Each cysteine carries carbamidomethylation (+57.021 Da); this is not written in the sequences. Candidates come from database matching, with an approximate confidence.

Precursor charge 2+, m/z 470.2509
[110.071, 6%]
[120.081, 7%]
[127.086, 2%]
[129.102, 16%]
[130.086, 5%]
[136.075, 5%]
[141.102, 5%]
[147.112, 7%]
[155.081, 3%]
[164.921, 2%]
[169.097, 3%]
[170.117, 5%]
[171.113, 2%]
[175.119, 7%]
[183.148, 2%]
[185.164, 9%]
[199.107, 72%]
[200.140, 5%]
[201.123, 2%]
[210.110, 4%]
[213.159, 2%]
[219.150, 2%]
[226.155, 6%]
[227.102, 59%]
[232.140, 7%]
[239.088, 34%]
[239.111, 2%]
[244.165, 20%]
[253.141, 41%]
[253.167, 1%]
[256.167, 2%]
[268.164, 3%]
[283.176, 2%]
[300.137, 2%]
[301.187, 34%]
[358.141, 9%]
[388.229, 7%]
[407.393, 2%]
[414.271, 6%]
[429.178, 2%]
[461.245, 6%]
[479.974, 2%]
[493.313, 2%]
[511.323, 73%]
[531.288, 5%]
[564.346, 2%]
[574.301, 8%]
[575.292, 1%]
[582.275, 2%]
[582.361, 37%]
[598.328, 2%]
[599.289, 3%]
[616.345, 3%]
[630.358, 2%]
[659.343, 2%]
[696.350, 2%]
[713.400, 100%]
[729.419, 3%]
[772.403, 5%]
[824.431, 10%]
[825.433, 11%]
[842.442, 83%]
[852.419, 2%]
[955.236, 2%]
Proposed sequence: PEMAPLGPK (99%)
Mods: none | Elemental formula: C42H70N10O12S | Error: -2.4 ppm | Intensity explained: 74% | Bond coverage: 8 of 8 | Order taken from the database: none
Assigned peaks: y1 at 147.112 | y2 at 244.165 | y3 at 301.187 | y4 at 414.271 | y5 at 511.323 | y5++ at 256.167 | y6 at 582.361 | y7 at 713.400 | y8 at 842.442 | b2 at 227.102 | b3 at 358.141 | b4 at 429.178 | y1-H2O at 129.102 | y1-NH3 at 130.086 | y2-H2O at 226.155 | y3-H2O at 283.176 | y8-H2O at 824.431 | a2 at 199.107 | precursor-H2O++ at 461.245 | internal GP-CO at 127.086 | internal AP-CO at 141.102 | internal GP at 155.081 | internal AP at 169.097 | internal LG at 171.113 | internal PLG at 268.164 | internal MAP at 300.137 | y8-H2O iso1 at 825.433

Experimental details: In terms of species, the sample is from Homo sapiens. Which fragmentation method? HCD.